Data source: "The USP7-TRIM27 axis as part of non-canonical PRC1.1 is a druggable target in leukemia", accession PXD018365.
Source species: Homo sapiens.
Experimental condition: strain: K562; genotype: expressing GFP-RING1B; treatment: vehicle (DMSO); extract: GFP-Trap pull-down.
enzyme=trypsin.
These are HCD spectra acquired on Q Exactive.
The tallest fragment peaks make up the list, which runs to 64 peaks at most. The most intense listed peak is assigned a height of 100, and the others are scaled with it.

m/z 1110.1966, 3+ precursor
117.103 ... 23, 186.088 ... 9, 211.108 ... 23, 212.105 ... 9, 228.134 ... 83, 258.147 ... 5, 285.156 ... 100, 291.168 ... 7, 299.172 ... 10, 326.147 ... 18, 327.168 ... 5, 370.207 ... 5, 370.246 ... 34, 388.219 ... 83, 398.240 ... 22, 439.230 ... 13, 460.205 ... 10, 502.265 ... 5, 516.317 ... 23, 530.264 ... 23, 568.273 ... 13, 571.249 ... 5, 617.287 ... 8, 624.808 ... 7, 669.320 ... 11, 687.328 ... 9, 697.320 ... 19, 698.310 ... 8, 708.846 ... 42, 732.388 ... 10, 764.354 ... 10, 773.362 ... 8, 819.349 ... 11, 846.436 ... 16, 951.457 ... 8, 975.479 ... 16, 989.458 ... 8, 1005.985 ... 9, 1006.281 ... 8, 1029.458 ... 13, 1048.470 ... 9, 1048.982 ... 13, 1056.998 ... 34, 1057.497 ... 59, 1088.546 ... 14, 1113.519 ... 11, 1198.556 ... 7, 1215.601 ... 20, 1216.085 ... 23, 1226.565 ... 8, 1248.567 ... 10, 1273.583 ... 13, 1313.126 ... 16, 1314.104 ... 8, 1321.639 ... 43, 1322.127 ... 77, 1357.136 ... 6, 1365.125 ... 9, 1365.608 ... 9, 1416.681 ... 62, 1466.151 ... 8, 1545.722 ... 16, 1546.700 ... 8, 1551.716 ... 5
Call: VQGISDSPNGFLPN[Deamidated]NLEEPAC[Carbamidomethyl]LENSEKPSGK
Match probability: 0.55
Not ruled out: VQGISDSPNGFLPNN[Deamidated]LEEPAC[Carbamidomethyl]LENSEKPSGK (confidence 0.20); VQGISDSPN[Deamidated]GFLPNNLEEPAC[Carbamidomethyl]LENSEKPSGK (confidence 0.15)
Same sequence; the site is what is uncertain.
Protein: BCL-6 corepressor-like protein 1 (BCORL1, Q5H9F3); Position in protein: 1389-1419; Species: Homo sapiens; Precursor neutral mass: 3327.568 Da
Interpreted peaks (first sequence): 291.168 = y3 +SGK, 388.219 = y4 +P, 516.317 = y5 +K, 732.388 = y7 +SE, 846.436 = y8 +N, 975.479 = y9 +E, 1088.546 = y10 +L, 1248.567 = y11 +C[Carbamidomethyl], 624.808 = y11^2, 1416.681 = y13 +PA, 708.846 = y13^2, 1545.722 = y14 +E, 773.362 = y14^2, 951.457 = y17^2 +NLE, 1057.497 = y19^2 +PN[Deamidated], 1216.085 = y22^2 +GFL, 1321.639 = y24^2 +PN, 1365.125 = y25^2 +S, 1466.151 = y27^2 +SD, 228.134 = b2 +VQ, 285.156 = b3 +G, 398.240 = b4 +I, 687.328 = b7 +SDS, 1215.601 = b12, 370.207 = y4-18, 764.354 = y14-18^2, 1048.470 = y19-18^2, 1048.982 = y19-17^2, 1313.126 = y24-17^2, 211.108 = b2-17, 669.320 = b7-18, 1198.556 = b12-17, 370.246 = a4, 186.088 = QG internal, 212.105 = PN internal, 258.147 = EK internal, 299.172 = QGI internal